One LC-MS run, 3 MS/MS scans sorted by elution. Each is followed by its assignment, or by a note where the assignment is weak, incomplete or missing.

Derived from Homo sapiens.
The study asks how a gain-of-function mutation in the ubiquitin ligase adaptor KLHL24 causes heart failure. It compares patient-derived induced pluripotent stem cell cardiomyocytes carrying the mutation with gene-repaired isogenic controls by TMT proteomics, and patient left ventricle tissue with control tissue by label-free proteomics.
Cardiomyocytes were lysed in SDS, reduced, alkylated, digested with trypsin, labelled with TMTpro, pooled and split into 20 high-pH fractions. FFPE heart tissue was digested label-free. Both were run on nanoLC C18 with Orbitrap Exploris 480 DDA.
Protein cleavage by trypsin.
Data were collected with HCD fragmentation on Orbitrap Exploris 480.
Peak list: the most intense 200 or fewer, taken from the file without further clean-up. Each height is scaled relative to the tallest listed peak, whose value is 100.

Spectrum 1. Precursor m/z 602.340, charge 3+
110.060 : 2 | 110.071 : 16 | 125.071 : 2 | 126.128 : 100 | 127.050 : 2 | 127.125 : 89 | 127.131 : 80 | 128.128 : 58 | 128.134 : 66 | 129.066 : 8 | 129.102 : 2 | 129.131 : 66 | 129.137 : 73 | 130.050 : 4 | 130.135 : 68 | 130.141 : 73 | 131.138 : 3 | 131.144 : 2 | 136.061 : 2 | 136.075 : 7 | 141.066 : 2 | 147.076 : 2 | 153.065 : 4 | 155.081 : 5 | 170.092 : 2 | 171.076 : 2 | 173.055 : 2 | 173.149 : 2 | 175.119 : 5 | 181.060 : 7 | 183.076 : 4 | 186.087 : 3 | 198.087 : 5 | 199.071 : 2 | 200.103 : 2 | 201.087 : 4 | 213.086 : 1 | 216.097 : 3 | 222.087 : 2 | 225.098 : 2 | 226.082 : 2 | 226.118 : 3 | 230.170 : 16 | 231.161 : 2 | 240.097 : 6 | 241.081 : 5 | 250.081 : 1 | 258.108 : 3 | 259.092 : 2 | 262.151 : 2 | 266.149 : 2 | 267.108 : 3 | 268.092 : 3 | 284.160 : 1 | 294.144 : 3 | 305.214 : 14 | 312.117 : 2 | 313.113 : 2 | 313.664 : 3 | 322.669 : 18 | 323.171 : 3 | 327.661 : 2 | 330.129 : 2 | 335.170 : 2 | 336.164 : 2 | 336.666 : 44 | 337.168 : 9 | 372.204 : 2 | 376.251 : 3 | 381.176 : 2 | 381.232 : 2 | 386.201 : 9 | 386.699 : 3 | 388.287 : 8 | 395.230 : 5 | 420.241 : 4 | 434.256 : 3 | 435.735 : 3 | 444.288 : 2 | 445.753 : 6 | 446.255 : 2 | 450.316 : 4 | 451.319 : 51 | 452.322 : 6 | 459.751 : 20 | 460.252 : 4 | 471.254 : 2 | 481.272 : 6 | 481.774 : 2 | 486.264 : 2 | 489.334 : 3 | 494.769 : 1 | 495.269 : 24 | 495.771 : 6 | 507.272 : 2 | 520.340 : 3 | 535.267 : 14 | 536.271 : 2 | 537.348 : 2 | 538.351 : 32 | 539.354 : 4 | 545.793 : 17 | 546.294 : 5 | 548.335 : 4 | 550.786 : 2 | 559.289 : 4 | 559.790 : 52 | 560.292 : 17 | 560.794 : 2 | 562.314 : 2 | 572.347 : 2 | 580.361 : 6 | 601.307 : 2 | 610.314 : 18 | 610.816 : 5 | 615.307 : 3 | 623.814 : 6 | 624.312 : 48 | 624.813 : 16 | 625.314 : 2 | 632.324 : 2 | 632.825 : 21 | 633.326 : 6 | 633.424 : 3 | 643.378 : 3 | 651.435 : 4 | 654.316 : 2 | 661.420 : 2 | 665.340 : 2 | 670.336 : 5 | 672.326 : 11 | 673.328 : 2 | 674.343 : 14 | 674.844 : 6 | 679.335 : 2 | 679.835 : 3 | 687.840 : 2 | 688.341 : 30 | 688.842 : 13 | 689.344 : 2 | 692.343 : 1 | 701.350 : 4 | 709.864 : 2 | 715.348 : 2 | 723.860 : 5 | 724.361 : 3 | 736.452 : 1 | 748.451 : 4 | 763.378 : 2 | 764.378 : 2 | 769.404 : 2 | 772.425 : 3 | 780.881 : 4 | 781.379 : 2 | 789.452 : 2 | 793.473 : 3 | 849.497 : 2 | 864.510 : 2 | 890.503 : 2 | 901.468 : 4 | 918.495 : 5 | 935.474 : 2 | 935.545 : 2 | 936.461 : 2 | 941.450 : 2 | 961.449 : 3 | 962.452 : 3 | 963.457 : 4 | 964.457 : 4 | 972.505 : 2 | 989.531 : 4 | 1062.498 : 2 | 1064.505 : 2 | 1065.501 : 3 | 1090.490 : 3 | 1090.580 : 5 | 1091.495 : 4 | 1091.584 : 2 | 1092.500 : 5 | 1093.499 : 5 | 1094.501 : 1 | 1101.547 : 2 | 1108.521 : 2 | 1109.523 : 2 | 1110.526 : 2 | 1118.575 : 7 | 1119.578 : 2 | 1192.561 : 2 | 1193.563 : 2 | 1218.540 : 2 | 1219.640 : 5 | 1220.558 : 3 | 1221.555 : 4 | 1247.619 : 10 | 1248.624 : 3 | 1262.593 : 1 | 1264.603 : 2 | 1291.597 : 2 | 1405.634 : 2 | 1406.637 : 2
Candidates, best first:
#1 [TMTpro]-DN[Deamidated]HVVAAGGVEK[TMTpro] (99%)
Bonds covered: 10 of 11; Residues whose order the peaks leave open: G9-V10
Labelled peaks: 126.128: reporter ion, 127.125: reporter ion, 127.131: reporter ion, 129.137: reporter ion, 130.141: reporter ion, 130.135: reporter ion, 129.131: reporter ion, 128.134: reporter ion, 128.128: reporter ion, 451.319: y(1), 336.666: b(3) 2+, 110.071: Imm-H, 305.214: cleaved tag, 535.267: b(2), 672.326: b(3), 337.168: b(3) 2+ iso1, 386.201: b(4) 2+, 580.361: y(2), 452.322: y(1) iso1, 420.241: b(1), 435.735: b(5) 2+, 793.473: y(5), 131.138: reporter ion, 386.699: b(4) 2+ iso1, 186.087: int(AGG), 507.272: a(2), 673.328: b(3) iso1, 131.144: reporter ion, 327.661: b(3)-H2O 2+, 471.254: b(6) 2+, 864.510: y(6), 536.271: b(2) iso1, 935.545: y(7), 661.420: y(3)-H2O, 654.316: b(3)-H2O, 200.103: int(AAG), 736.452: y(4)

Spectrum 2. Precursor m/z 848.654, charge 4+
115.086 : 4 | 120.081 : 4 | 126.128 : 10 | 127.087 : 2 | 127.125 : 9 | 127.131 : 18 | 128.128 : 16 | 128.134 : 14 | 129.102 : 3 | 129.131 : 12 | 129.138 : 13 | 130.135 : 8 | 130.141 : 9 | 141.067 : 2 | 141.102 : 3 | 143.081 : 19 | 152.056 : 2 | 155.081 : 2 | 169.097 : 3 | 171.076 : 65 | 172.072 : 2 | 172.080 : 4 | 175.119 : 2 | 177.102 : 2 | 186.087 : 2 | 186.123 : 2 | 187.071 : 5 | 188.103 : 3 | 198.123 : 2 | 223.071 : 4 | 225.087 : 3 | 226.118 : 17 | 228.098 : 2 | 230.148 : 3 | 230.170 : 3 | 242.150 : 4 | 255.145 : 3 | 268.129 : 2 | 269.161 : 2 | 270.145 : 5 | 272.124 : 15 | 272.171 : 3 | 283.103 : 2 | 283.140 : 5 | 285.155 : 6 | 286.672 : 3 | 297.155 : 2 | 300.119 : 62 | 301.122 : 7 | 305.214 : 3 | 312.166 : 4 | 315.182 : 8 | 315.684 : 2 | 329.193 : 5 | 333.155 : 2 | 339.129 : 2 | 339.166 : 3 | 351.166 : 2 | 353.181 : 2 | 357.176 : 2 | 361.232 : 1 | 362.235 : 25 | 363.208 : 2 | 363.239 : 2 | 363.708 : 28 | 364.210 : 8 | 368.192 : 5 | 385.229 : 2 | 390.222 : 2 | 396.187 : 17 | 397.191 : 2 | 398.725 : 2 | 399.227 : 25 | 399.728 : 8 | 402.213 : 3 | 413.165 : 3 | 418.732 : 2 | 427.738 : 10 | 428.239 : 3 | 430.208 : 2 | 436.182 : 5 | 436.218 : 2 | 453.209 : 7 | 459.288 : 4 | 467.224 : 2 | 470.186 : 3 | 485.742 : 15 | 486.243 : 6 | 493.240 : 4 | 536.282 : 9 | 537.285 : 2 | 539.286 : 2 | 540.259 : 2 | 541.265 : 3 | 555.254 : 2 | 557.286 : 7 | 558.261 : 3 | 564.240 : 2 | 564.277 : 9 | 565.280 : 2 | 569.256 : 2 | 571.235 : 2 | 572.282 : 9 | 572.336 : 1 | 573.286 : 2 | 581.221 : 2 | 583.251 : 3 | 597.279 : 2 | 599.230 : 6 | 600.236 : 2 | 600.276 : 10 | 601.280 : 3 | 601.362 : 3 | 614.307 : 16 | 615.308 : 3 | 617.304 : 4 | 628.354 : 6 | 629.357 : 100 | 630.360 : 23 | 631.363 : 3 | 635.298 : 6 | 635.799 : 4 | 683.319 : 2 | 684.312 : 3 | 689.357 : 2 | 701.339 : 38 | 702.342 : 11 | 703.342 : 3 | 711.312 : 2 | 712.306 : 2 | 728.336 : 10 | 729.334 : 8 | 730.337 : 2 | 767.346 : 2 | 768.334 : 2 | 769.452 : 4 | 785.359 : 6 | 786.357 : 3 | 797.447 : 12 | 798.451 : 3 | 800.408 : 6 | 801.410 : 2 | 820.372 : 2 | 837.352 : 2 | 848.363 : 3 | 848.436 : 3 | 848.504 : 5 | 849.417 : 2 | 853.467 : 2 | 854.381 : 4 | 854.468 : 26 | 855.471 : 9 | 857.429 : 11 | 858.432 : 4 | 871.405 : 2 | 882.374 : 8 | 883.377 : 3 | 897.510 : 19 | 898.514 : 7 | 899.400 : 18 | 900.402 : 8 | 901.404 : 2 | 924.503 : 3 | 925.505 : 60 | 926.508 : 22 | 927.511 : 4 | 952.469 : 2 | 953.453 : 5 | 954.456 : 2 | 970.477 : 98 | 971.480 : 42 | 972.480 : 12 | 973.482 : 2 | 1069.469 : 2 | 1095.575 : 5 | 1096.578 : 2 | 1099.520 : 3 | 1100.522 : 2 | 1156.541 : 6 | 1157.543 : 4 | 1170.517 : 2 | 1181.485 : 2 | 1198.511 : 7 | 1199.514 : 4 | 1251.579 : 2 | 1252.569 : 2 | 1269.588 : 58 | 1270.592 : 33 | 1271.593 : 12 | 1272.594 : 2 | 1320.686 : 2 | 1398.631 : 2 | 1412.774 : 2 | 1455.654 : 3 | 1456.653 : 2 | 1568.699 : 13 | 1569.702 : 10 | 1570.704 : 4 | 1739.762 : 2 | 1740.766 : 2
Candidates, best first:
#1 [TMTpro]-GPP[Oxidation]GPAGAP[Oxidation]GPQGFQGNP[Oxidation]GEP[Oxidation]GEP[Oxidation]GVSGPMGPR (75%)
#2 something unlisted (25%)
Labelled peaks: 629.357: b(4), 970.477: y(10), 171.076: int(P[Oxidation]G), 300.119: int(P[Oxidation]GE), 925.505: b(8), 1269.588: y(13), 971.480: y(10) iso1, 701.339: y(7), 1270.592: y(13) iso1, 854.468: b(7), 362.235: b(1), 630.360: b(4) iso1, 926.508: b(8) iso1, 143.081: int(P[Oxidation]G-CO), 897.510: a(8), 127.131: reporter ion, 226.118: int(PQ), 396.187: int(P[Oxidation]GPQ), 128.128: reporter ion, 614.307: y(6), 485.742: y(10) 2+, 128.134: reporter ion, 129.138: reporter ion, 1568.699: y(16), 129.131: reporter ion, 1271.593: y(13) iso2, 797.447: b(6), 972.480: y(10) iso2, 702.342: y(7) iso1, 857.429: y(9), 126.128: reporter ion, 728.336: y(15) 2+, 1569.702: y(16) iso1, 600.276: int(P[Oxidation]GPQGF), 130.141: reporter ion, 855.471: b(7) iso1, 127.125: reporter ion, 130.135: reporter ion, 898.514: a(8) iso1, 453.209: int(P[Oxidation]GPQG), 557.286: y(5), 301.122: int(P[Oxidation]GE) iso1, 1156.541: y(12), 800.408: y(8), 635.298: y(13) 2+, 486.243: y(10) 2+ iso1, 599.230: int(P[Oxidation]GEP[Oxidation]GE), 283.140: int(GPQ), 1095.575: b(10), 329.193: y(3), 187.071: int(GE), 953.453: y(10)-NH3, 270.145: int(P[Oxidation]GV), 120.081: Imm-F, 635.799: y(13) 2+ iso1, 459.288: b(2), 858.432: y(9) iso1, 927.511: b(8) iso2, 769.452: a(6), 172.080: int(P[Oxidation]G) iso1, 312.166: y(3)-NH3, 493.240: int(PP[Oxidation]GPAG), 1157.543: y(12) iso1, 1570.704: y(16) iso2, 169.097: int(PA), 798.451: b(6) iso1, 1099.520: y(11), 615.308: y(6) iso1, 141.102: int(PA-CO), 684.312: y(7)-NH3, 413.165: int(P[Oxidation]GEP[Oxidation]), 601.280: int(P[Oxidation]GPQGF) iso1, 305.214: cleaved tag, 470.186: int(P[Oxidation]GEP[Oxidation]G), 255.145: y(2)-NH3, 1455.654: y(15), 339.166: int(P[Oxidation]GPA), 601.362: a(4), 272.171: y(2), 631.363: b(4) iso2, 703.342: y(7) iso2, 1739.762: y(18), 1252.569: y(13)-NH3, 397.191: int(P[Oxidation]GPQ) iso1, 597.279: y(6)-NH3, 297.155: int(PAGA), 357.176: int(P[Oxidation]GVS), 1272.594: y(13) iso3, 175.119: y(1), 430.208: int(PQGF), 1096.578: b(10) iso1, 363.239: b(1) iso1, 228.098: int(NP[Oxidation]), 333.155: int(QGF), 268.129: int(PP[Oxidation]G), 540.259: y(5)-NH3, 1740.766: y(18) iso1, 467.224: int(P[Oxidation]GPAGA), 954.456: y(10)-NH3 iso1, 436.218: int(PP[Oxidation]GPA), 198.123: int(PQ-CO), 1320.686: b(12), 1398.631: y(14), 569.256: int(P[Oxidation]GEP[Oxidation]GV), 186.087: int(QG), 1251.579: y(13)-H2O, 155.081: int(GP), 952.469: y(10)-H2O, 801.410: y(8) iso1, 973.482: y(10) iso3, 1456.653: y(15) iso1, 172.072: int(GN), 1100.522: y(11) iso1, 127.087: int(GP-CO), 600.236: int(P[Oxidation]GEP[Oxidation]GE) iso1, 572.336: b(3)

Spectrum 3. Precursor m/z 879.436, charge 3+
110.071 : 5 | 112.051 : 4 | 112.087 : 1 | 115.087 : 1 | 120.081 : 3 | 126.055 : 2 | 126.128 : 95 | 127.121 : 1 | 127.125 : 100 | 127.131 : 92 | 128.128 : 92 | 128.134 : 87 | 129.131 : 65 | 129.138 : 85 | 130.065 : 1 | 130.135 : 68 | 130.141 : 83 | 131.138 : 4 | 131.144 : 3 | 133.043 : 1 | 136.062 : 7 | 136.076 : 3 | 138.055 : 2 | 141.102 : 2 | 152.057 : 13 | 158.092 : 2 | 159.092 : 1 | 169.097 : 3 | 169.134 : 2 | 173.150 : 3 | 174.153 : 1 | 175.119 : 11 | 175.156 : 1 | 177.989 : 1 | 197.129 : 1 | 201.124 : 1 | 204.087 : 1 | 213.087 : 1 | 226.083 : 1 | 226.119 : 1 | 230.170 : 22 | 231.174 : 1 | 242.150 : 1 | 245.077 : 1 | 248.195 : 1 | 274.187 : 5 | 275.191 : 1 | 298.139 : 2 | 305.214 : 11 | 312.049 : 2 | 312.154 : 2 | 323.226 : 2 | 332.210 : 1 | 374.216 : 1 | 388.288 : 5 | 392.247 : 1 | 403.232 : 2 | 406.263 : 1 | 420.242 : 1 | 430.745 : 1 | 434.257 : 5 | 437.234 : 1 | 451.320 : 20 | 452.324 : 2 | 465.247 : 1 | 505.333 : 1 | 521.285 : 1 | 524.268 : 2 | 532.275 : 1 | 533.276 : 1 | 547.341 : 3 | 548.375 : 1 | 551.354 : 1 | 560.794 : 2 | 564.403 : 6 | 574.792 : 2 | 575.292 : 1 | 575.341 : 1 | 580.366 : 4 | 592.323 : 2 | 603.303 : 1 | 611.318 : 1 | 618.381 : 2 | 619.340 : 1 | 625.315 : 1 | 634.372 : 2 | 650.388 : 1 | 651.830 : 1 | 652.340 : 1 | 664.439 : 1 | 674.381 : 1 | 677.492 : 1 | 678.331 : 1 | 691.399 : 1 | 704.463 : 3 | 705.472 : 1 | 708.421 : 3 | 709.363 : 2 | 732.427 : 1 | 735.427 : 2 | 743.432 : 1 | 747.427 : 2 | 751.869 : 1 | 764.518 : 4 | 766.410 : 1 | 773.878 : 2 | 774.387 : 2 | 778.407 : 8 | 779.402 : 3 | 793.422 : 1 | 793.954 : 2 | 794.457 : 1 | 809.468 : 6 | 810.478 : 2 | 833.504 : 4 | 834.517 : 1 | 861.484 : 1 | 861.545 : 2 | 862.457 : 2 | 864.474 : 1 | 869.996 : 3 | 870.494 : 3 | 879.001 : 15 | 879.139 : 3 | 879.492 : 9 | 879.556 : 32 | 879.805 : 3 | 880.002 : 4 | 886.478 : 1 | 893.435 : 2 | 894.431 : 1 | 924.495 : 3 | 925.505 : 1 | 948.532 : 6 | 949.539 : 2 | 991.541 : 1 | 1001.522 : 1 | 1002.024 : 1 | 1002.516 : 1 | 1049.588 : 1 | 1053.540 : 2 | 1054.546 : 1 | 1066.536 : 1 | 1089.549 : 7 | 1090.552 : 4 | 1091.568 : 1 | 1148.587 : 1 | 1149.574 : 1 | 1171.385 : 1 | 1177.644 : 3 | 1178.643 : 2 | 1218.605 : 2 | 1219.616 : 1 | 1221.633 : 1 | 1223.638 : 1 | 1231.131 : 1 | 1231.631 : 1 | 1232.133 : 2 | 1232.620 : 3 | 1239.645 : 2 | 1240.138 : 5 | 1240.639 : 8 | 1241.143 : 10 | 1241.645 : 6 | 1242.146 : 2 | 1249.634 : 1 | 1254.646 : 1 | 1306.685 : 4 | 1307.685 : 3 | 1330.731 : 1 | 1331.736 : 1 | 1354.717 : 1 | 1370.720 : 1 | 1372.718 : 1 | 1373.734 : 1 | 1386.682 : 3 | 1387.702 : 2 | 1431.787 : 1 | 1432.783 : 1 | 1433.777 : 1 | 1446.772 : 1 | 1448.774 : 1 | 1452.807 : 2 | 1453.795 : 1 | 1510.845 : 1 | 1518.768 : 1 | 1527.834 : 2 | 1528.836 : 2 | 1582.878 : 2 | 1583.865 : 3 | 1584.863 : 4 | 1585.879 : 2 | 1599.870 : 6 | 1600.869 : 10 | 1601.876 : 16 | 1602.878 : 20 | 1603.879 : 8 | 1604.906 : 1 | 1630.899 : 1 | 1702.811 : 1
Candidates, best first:
#1 [TMTpro]-ERTPC[Carbamidomethyl]AETPAEPVDWAFAQR isolated at M+1 (99%)
Bonds covered: 12 of 19; Residues whose order the peaks leave open: R2-T3, P4-E7, P9-A10, P12-V13, A18-Q19
Labelled peaks: 127.125: reporter ion, 126.128: reporter ion, 127.131: reporter ion, 128.128: reporter ion, 128.134: reporter ion, 129.138: reporter ion, 130.141: reporter ion, 130.135: reporter ion, 129.131: reporter ion, 175.119: y(1), 305.214: cleaved tag, 778.407: y(6), 1089.549: y(9), 434.257: b(1), 1090.552: y(9) iso1, 131.138: reporter ion, 131.144: reporter ion, 1386.682: y(12), 120.081: Imm-F, 773.878: b(11) 2+, 709.363: b(10) 2+, 574.792: b(7) 2+, 893.435: y(7), 592.323: y(5), 1218.605: y(10), 158.092: y(1)-NH3, 1219.616: y(10) iso1, 1001.522: b(6)-H2O, 159.092: Imm-W, 1231.631: b(8)-H2O, 625.315: b(8) 2+, 1148.587: b(7), 1221.633: a(8), 575.292: b(7) 2+ iso1, 691.399: b(3), 674.381: b(3)-NH3, 112.087: Imm-R-NH3, 521.285: y(4), 133.043: Imm-C(cam), 1249.634: b(8), 127.121: reporter ion, 406.263: a(1), 1002.516: b(6)-H2O iso1, 374.216: y(3), 894.431: y(7) iso1